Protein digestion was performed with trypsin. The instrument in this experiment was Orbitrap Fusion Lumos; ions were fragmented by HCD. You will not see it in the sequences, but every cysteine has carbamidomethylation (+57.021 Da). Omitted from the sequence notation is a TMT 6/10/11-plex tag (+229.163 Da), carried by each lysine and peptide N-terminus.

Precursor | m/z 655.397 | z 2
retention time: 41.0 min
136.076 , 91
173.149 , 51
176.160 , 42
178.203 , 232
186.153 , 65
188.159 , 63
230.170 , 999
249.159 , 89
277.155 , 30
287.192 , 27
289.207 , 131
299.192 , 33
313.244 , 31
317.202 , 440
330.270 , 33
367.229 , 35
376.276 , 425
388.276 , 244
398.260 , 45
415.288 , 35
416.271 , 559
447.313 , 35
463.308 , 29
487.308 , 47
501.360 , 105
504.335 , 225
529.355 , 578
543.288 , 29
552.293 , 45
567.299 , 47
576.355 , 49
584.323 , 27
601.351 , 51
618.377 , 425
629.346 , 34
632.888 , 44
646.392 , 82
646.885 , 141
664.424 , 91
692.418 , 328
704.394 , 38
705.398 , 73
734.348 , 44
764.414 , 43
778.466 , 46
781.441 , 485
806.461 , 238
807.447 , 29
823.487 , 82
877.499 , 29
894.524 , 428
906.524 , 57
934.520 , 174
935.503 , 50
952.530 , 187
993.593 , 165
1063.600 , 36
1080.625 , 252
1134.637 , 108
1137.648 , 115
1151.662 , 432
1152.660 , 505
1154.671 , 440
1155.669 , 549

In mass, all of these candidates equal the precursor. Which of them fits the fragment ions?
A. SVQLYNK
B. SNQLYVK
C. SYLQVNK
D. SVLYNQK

Answer: D, SVLYNQK.

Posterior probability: 99%
Assignments:
376.276 y1
504.335 y2
618.377 y3
781.441 y4
894.524 y5
993.593 y6
317.202 b1
416.271 b2
529.355 b3
692.418 b4
806.461 b5
934.520 b6
487.308 y2-NH3
601.351 y3-NH3
764.414 y4-NH3
877.499 y5-NH3
398.260 b2-H2O
289.207 a1
388.276 a2
501.360 a3
664.424 a4
778.466 a5
906.524 a6
646.392 precursor-H2O++
646.885 precursor-NH3++
249.159 LY-CO internal
277.155 LY internal
136.076 Y immonium
230.170 intact tag